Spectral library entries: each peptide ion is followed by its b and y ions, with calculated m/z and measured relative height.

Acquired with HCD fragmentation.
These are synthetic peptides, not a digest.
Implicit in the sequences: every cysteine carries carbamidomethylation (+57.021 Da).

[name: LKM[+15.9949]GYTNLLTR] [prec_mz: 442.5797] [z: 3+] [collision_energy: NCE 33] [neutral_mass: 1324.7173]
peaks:
moz: 175.119 i: 37 ion: y1
moz: 242.186 i: 6 ion: b2
moz: 276.167 i: 73 ion: y2
moz: 389.251 i: 100 ion: y3
moz: 412.702 i: 2 ion: b7^2+
moz: 446.243 i: 3 ion: b4
moz: 469.244 i: 1 ion: b8^2+
moz: 502.335 i: 42 ion: y4
moz: 606.824 i: 2 ion: y10^2+
moz: 609.307 i: 5 ion: b5
moz: 616.378 i: 26 ion: y5
moz: 710.354 i: 4 ion: b6
moz: 717.425 i: 7 ion: y6
moz: 824.397 i: 10 ion: b7
moz: 937.510 i: 4 ion: y8

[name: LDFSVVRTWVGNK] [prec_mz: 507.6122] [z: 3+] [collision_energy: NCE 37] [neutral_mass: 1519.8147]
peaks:
moz: 147.113 i: 78 ion: y1
moz: 229.118 i: 70 ion: b2
moz: 261.156 i: 57 ion: y2
moz: 318.177 i: 100 ion: y3
moz: 417.246 i: 27 ion: y4
moz: 480.275 i: 17 ion: y8^2+
moz: 529.809 i: 25 ion: y9^2+
moz: 573.325 i: 63 ion: y10^2+
moz: 603.325 i: 4 ion: y5
moz: 646.859 i: 77 ion: y11^2+
moz: 704.373 i: 71 ion: y6
moz: 860.474 i: 28 ion: y7
moz: 959.542 i: 42 ion: y8
moz: 1058.611 i: 22 ion: y9
moz: 1145.643 i: 55 ion: y10

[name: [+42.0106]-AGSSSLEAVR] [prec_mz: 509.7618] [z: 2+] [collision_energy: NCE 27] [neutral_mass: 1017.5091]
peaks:
moz: 171.076 i: 30 ion: b2
moz: 175.119 i: 28 ion: y1
moz: 258.108 i: 40 ion: b3
moz: 274.187 i: 14 ion: y2
moz: 294.179 i: 2 ion: y5^2+
moz: 345.140 i: 6 ion: b4
moz: 345.224 i: 29 ion: y3
moz: 381.211 i: 9 ion: y7^2+
moz: 424.727 i: 6 ion: y8^2+
moz: 432.173 i: 3 ion: b5
moz: 453.238 i: 14 ion: y9^2+
moz: 474.267 i: 65 ion: y4
moz: 545.257 i: 4 ion: b6
moz: 587.351 i: 50 ion: y5
moz: 674.383 i: 80 ion: y6
moz: 745.336 i: 4 ion: b8
moz: 761.415 i: 100 ion: y7
moz: 848.447 i: 12 ion: y8
moz: 905.469 i: 26 ion: y9

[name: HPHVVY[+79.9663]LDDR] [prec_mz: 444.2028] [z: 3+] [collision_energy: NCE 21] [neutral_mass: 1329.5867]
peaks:
moz: 175.119 i: 12 ion: y1
moz: 235.119 i: 24 ion: b2
moz: 236.127 i: 13 ion: b4^2+
moz: 259.632 i: 1 ion: y4^2+
moz: 285.661 i: 21 ion: b5^2+
moz: 290.146 i: 38 ion: y2
moz: 372.178 i: 16 ion: b3
moz: 405.173 i: 17 ion: y3
moz: 407.176 i: 47 ion: b6^2+
moz: 430.681 i: 30 ion: y6^2+
moz: 463.718 i: 4 ion: b7^2+
moz: 471.246 i: 23 ion: b4
moz: 480.215 i: 14 ion: y7^2+
moz: 518.257 i: 17 ion: y4
moz: 521.231 i: 44 ion: b8^2+
moz: 548.745 i: 21 ion: y8^2+
moz: 570.315 i: 8 ion: b5
moz: 578.745 i: 8 ion: b9^2+
moz: 597.271 i: 100 ion: y9^2+
moz: 761.287 i: 50 ion: y5
moz: 813.344 i: 5 ion: b6
moz: 860.355 i: 16 ion: y6
moz: 959.423 i: 8 ion: y7

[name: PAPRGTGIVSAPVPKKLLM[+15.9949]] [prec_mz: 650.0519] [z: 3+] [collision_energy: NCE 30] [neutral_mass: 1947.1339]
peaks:
moz: 166.053 i: 43 ion: y1
moz: 169.097 i: 18 ion: b2
moz: 279.137 i: 9 ion: y2
moz: 319.174 i: 3 ion: b7^2+
moz: 373.236 i: 34 ion: y6^2+
moz: 375.716 i: 31 ion: b8^2+
moz: 422.251 i: 1 ion: b4
moz: 422.770 i: 1 ion: y7^2+
moz: 425.251 i: 38 ion: b9^2+
moz: 468.767 i: 54 ion: b10^2+
moz: 471.296 i: 51 ion: y8^2+
moz: 504.285 i: 24 ion: b11^2+
moz: 506.815 i: 16 ion: y9^2+
moz: 520.316 i: 10 ion: y4
moz: 550.331 i: 12 ion: y10^2+
moz: 552.812 i: 13 ion: b12^2+
moz: 599.865 i: 6 ion: y11^2+
moz: 602.346 i: 6 ion: b13^2+
moz: 637.342 i: 9 ion: b7
moz: 648.411 i: 3 ion: y5
moz: 745.464 i: 100 ion: y6
moz: 750.426 i: 51 ion: b8
moz: 778.967 i: 4 ion: b16^2+
moz: 835.509 i: 7 ion: b17^2+
moz: 844.532 i: 6 ion: y7
moz: 849.494 i: 21 ion: b9
moz: 892.051 i: 13 ion: b18^2+
moz: 936.526 i: 12 ion: b10
moz: 941.585 i: 68 ion: y8
moz: 1007.563 i: 46 ion: b11
moz: 1012.622 i: 4 ion: y9
moz: 1099.654 i: 9 ion: y10
moz: 1203.684 i: 6 ion: b13

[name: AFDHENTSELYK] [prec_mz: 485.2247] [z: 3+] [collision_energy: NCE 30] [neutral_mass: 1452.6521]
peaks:
moz: 147.113 i: 73 ion: y1
moz: 219.113 i: 21 ion: b2
moz: 310.176 i: 76 ion: y2
moz: 408.170 i: 7 ion: b7^2+
moz: 423.260 i: 43 ion: y3
moz: 471.199 i: 8 ion: b4
moz: 552.303 i: 43 ion: y4
moz: 560.767 i: 52 ion: y9^2+
moz: 600.241 i: 11 ion: b5
moz: 618.281 i: 100 ion: y10^2+
moz: 639.335 i: 65 ion: y5
moz: 691.815 i: 82 ion: y11^2+
moz: 714.284 i: 24 ion: b6
moz: 740.383 i: 22 ion: y6
moz: 815.332 i: 8 ion: b7
moz: 854.425 i: 22 ion: y7
moz: 983.468 i: 34 ion: y8

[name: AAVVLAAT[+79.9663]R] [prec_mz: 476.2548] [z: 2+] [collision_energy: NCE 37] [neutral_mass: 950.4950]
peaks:
moz: 143.081 i: 48 ion: b2
moz: 175.119 i: 32 ion: y1
moz: 242.150 i: 100 ion: b3
moz: 306.149 i: 2 ion: y5^2+
moz: 341.218 i: 13 ion: b4
moz: 356.133 i: 1 ion: y2
moz: 427.170 i: 3 ion: y3
moz: 454.302 i: 2 ion: b5
moz: 498.207 i: 25 ion: y4
moz: 611.291 i: 34 ion: y5
moz: 710.360 i: 20 ion: y6
moz: 809.428 i: 4 ion: y7

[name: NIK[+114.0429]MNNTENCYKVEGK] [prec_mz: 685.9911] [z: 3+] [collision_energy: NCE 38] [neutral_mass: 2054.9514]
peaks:
moz: 147.113 i: 47 ion: y1
moz: 204.134 i: 100 ion: y2
moz: 228.134 i: 19 ion: b2
moz: 333.177 i: 54 ion: y3
moz: 432.245 i: 70 ion: y4
moz: 470.272 i: 27 ion: b3
moz: 499.242 i: 12 ion: y8^2+
moz: 560.340 i: 37 ion: y5
moz: 601.313 i: 8 ion: b4
moz: 723.404 i: 31 ion: y6
moz: 793.851 i: 9 ion: y13^2+
moz: 883.434 i: 29 ion: y7
moz: 997.477 i: 44 ion: y8
moz: 1126.520 i: 28 ion: y9
moz: 1227.567 i: 19 ion: y10
moz: 1341.610 i: 9 ion: y11

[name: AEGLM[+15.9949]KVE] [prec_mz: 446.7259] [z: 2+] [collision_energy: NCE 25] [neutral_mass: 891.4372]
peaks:
moz: 148.060 i: 23 ion: y1
moz: 201.087 i: 62 ion: b2
moz: 247.129 i: 3 ion: y2
moz: 258.108 i: 12 ion: b3
moz: 346.686 i: 13 ion: y6^2+
moz: 371.193 i: 3 ion: b4
moz: 373.199 i: 2 ion: b7^2+
moz: 375.224 i: 13 ion: y3
moz: 411.207 i: 9 ion: y7^2+
moz: 518.228 i: 3 ion: b5
moz: 522.259 i: 28 ion: y4
moz: 635.343 i: 6 ion: y5
moz: 646.323 i: 5 ion: b6
moz: 692.365 i: 100 ion: y6
moz: 745.391 i: 16 ion: b7
moz: 821.407 i: 4 ion: y7

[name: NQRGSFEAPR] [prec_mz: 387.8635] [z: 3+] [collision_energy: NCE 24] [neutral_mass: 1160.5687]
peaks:
moz: 136.589 i: 8 ion: y2^2+
moz: 172.108 i: 6 ion: y3^2+
moz: 175.119 i: 13 ion: y1
moz: 200.109 i: 1 ion: b3^2+
moz: 228.619 i: 4 ion: b4^2+
moz: 243.109 i: 3 ion: b2
moz: 272.135 i: 6 ion: b5^2+
moz: 272.172 i: 56 ion: y2
moz: 310.164 i: 10 ion: y5^2+
moz: 343.209 i: 100 ion: y3
moz: 382.190 i: 4 ion: y7^2+
moz: 399.210 i: 1 ion: b3
moz: 410.191 i: 2 ion: b7^2+
moz: 456.231 i: 6 ion: b4
moz: 460.241 i: 35 ion: y8^2+
moz: 472.251 i: 99 ion: y4
moz: 524.270 i: 47 ion: y9^2+
moz: 543.263 i: 24 ion: b5
moz: 619.320 i: 20 ion: y5
moz: 690.332 i: 15 ion: b6
moz: 706.352 i: 1 ion: y6
moz: 763.373 i: 4 ion: y7
moz: 819.374 i: 5 ion: b7